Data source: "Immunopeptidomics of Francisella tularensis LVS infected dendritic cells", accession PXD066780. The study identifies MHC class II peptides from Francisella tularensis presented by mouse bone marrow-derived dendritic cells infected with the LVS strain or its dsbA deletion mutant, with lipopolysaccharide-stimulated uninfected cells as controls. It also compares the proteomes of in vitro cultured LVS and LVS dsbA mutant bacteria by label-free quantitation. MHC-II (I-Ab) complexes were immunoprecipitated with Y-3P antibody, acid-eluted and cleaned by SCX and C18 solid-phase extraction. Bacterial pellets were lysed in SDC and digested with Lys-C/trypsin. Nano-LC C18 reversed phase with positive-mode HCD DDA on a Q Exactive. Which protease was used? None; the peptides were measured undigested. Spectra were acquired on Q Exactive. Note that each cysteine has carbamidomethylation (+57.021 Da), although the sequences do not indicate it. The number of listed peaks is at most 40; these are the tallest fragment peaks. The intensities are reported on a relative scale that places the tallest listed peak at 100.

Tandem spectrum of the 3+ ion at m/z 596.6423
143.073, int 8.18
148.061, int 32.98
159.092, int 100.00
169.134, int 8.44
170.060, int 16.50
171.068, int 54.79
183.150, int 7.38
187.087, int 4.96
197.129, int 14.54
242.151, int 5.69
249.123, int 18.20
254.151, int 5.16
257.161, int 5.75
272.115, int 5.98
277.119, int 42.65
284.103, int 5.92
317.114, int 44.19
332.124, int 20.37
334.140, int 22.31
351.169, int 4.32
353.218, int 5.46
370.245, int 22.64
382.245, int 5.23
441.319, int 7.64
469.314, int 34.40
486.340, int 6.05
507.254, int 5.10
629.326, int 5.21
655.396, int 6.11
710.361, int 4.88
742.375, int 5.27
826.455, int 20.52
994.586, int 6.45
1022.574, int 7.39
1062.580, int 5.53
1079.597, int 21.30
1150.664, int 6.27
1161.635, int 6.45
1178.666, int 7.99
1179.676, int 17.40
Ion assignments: y1 (148.061); y2 (334.140); b2 (257.161); b3 (370.245); b4 (469.314); b5 (655.396); b7 (826.455); b9 (1022.574); b10 (1079.597); b11 (1178.666); b3-NH3 (353.218); b10-NH3 (1062.580); b11-NH3 (1161.635); a4 (441.319); a9 (994.586); internal-PV-CO (169.134); internal-PV (197.129); internal-QI (242.151); internal-FE-CO (249.123); internal-GPV (254.151); internal-FE (277.119); internal-PVGVFE (629.326); immonium W (159.092)
Sequence: KQIVWNGPVGVFEWE
Estimated confidence: 99%
Modified residues: none | Chemical formula: C86H122N20O22 | Monoisotopic mass: 1786.9043 Da | Precursor error: +0.5 ppm | Matched intensity: 65% | Bonds covered: 10 of 14 | Taxon: Mus musculus | Precursor neutral mass: 1786.905 Da | Order taken from the database: K1-Q2, N6-G7, P8-V9, F12-E13